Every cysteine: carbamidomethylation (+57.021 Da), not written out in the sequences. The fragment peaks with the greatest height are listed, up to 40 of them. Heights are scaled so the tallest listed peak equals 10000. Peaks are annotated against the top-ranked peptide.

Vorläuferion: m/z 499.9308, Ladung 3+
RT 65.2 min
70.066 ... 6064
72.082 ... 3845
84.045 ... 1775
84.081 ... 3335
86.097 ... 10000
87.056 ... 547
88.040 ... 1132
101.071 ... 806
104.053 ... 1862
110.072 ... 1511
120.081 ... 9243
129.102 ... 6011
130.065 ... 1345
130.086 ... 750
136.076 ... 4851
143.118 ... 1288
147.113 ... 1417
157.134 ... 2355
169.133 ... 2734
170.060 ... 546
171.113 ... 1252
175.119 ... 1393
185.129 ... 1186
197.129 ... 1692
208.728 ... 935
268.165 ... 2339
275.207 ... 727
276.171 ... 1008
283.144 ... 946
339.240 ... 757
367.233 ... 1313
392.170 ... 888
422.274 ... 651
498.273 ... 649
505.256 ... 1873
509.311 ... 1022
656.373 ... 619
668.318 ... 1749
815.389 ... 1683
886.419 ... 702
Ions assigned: 147.113 y1; 275.207 y2; 422.274 y3; 509.311 y4; 656.373 y5; 197.129 b2; 268.165 b3; 367.233 b4; 498.273 b5; 129.102 y1-H2O; 130.086 y1-NH3; 169.133 a2; 339.240 a4; 143.118 int VA-CO; 171.113 int VA; 276.171 int FK; 70.066 immonium P; 72.082 immonium V; 84.081 immonium K-NH3; 88.040 immonium D; 104.053 immonium M; 120.081 immonium F
ID: PVAVMADSAFSFKK [0.99]
Calculated mass: 1496.7697 Da
Precursor error: +0.6 ppm
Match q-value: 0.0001
Measured neutral mass: 1496.771 Da
Probable second peptide in the scan: LAFYLCGR, 2+, precursor 500.26. Ions: 175.119 y1; 185.129 b2; 392.170 y3; 505.256 y4; 668.318 y5; 815.389 y6; 886.419 y7

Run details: Species sampled: Felis catus. The sample: material: brain tissue; health: healthy. Digest: trypsin. Data were collected with HCD fragmentation on Q Exactive HF.